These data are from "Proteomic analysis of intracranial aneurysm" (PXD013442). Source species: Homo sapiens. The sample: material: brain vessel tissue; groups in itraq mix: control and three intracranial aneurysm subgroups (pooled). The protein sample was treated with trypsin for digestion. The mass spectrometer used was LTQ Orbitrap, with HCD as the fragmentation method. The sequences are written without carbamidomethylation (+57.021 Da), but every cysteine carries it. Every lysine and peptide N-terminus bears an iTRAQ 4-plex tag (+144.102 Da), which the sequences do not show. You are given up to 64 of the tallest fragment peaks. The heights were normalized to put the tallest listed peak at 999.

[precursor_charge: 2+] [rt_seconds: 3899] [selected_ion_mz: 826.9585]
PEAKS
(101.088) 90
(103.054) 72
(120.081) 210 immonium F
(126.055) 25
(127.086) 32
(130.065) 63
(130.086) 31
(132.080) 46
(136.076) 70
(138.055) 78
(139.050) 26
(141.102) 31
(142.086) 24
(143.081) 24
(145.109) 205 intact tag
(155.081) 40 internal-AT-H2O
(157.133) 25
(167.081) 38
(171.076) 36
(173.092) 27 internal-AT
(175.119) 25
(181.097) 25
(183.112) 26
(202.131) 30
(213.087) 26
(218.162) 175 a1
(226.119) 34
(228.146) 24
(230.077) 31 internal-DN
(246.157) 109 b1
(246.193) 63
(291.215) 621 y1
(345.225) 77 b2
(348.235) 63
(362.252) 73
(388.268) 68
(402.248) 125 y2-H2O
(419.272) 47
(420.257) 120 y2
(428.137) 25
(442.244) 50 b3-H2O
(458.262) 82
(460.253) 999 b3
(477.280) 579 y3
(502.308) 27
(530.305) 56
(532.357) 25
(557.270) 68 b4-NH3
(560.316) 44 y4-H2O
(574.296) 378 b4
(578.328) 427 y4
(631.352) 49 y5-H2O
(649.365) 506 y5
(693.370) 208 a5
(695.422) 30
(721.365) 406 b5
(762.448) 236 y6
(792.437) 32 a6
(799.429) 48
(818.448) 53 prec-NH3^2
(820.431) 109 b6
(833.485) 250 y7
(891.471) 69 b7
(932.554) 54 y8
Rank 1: TVDNFVALATGEK
P(correct): 0.99
Molecular formula: C68[13C]6H121N17[15N]2O23
Monoisotopic mass: 1651.9025 Da
Error: -0.0 ppm
Explained intensity: 81%
Backbone bonds with an ion: 12 of 12
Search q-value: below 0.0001
Source protein: Peptidyl-prolyl cis-trans isomerase B (PPIB, P23284)
Protein positions: 72-84
Order not fixed by the main ion series: none